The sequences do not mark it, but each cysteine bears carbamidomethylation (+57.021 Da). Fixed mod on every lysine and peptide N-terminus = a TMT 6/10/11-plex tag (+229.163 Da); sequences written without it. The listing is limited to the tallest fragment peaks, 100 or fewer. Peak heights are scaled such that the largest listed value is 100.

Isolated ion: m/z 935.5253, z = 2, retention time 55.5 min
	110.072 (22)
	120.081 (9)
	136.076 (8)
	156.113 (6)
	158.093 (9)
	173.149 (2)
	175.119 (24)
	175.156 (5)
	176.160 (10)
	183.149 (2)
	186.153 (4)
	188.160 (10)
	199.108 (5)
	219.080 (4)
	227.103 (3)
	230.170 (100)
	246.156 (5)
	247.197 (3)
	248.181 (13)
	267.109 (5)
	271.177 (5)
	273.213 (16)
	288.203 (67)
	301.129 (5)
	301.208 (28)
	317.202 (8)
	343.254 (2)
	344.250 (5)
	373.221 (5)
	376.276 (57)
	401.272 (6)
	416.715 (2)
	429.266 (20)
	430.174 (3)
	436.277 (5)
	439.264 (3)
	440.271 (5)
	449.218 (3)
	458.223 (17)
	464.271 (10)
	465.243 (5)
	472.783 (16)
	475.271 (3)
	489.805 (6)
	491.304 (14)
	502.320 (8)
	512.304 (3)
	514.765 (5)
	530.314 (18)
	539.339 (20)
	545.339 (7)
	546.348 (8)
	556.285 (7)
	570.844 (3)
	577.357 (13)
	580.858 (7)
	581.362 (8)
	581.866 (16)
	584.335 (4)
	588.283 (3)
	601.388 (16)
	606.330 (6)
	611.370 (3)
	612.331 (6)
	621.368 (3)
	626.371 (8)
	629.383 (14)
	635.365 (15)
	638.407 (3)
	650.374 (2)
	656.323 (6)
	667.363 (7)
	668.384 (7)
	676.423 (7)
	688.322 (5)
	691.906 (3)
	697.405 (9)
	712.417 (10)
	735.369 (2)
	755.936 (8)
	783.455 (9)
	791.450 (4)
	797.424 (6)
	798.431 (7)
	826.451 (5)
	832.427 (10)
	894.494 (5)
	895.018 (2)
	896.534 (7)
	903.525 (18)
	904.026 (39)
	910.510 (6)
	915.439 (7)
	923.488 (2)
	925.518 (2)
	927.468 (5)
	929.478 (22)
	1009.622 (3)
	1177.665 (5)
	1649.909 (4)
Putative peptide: AQTVM[Oxidation]ALLEEYK
Estimated probability: 0.99
PTMs: oxidation on M5 | Elemental formula: C78[13C]8H142N16[15N]2O25S | Precursor error: +2.0 ppm | Organism: Mus musculus | Neutral mass: 1869.036 Da | Stretches of unproven order: M5-A6
Fragment annotation: 136.076 is imm(Y) | 230.170 is cleaved tag | 273.213 is a1 | 301.208 is b1 | 376.276 is y1 | 401.272 is a2 | 429.266 is b2 | 502.320 is a3 | 512.304 is y6^2 | 530.314 is b3 | 539.339 is y2 | 601.388 is a4 | 611.370 is b4-H2O | 612.331 is y8-H2O^2 | 629.383 is b4 | 650.374 is y3-H2O | 668.384 is y3 | 712.417 is b5-CH4SO | 783.455 is b6-CH4SO | 797.424 is y4 | 798.431 is y4 M+1 | 903.525 is p-CH4SO^2 | 910.510 is y5 | 1009.622 is b8-CH4SO | 1177.665 is y8-CH4SO

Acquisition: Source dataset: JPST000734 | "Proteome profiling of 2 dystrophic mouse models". Organism(s): Mus musculus. Proteins were proteolysed with trypsin. Instrument = Q Exactive; fragmentation = HCD.